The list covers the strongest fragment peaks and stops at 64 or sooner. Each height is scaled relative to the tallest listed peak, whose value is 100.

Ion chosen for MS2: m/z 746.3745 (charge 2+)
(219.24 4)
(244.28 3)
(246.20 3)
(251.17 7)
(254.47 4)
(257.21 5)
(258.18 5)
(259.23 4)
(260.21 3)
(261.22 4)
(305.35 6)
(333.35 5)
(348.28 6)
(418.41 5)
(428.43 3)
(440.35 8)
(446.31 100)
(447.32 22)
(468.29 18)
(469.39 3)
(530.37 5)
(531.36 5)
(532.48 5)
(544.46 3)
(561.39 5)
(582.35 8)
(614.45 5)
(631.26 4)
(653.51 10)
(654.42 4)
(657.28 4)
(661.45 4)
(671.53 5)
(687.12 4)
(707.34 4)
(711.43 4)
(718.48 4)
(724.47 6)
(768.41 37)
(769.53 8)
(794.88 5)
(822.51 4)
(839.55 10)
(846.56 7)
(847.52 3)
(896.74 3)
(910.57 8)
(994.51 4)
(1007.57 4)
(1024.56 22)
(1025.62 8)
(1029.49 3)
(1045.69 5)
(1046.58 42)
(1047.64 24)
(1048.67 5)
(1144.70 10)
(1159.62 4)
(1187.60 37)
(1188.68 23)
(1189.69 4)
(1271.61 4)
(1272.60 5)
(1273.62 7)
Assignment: [iTRAQ8plex]-YNADYDLSAR 99%
Monoisotopic mass: 1490.7308 Da | Backbone bonds with an ion: 8 of 9 | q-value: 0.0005 | Stretches of unproven order: A9-R10
Explained peaks:
(219.24 4) <?>
(244.28 3) <?>
(246.20 3) <y2>
(251.17 7) <?>
(254.47 4) <?>
(257.21 5) <?>
(258.18 5) <?>
(259.23 4) <?>
(260.21 3) <?>
(261.22 4) <?>
(305.35 6) <?>
(333.35 5) <y3>
(348.28 6) <?>
(418.41 5) <?>
(428.43 3) <y4-H2O>
(440.35 8) <a1>
(446.31 100) <y4>
(447.32 22) <y4 M+1>
(468.29 18) <b1>
(469.39 3) <b1 M+1>
(530.37 5) <?>
(531.36 5) <?>
(532.48 5) <?>
(544.46 3) <y5-NH3>
(561.39 5) <y5>
(582.35 8) <b2>
(614.45 5) <?>
(631.26 4) <?>
(653.51 10) <b3>
(654.42 4) <b3 M+1>
(657.28 4) <?>
(661.45 4) <?>
(671.53 5) <?>
(687.12 4) <?>
(707.34 4) <y6-NH3>
(711.43 4) <?>
(718.48 4) <?>
(724.47 6) <y6>
(768.41 37) <b4>
(769.53 8) <b4 M+1>
(794.88 5) <?>
(822.51 4) <y7-NH3>
(839.55 10) <y7>
(846.56 7) <?>
(847.52 3) <?>
(896.74 3) <?>
(910.57 8) <y8>
(994.51 4) <?>
(1007.57 4) <y9-NH3>
(1024.56 22) <y9>
(1025.62 8) <y9 M+1>
(1029.49 3) <b6-NH3>
(1045.69 5) <?>
(1046.58 42) <b6>
(1047.64 24) <b6 M+1>
(1048.67 5) <?>
(1144.70 10) <?>
(1159.62 4) <b7>
(1187.60 37) <?>
(1188.68 23) <?>
(1189.69 4) <?>
(1271.61 4) <?>
(1272.60 5) <?>
(1273.62 7) <?>

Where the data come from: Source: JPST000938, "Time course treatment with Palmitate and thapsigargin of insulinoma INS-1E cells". Taxonomy: Rattus rattus. Proteins were subjected to digestion with trypsin. Tandem mass spectra were obtained on LTQ Orbitrap Velos by means of CID fragmentation. Fragment tolerance: 0.5 m/z.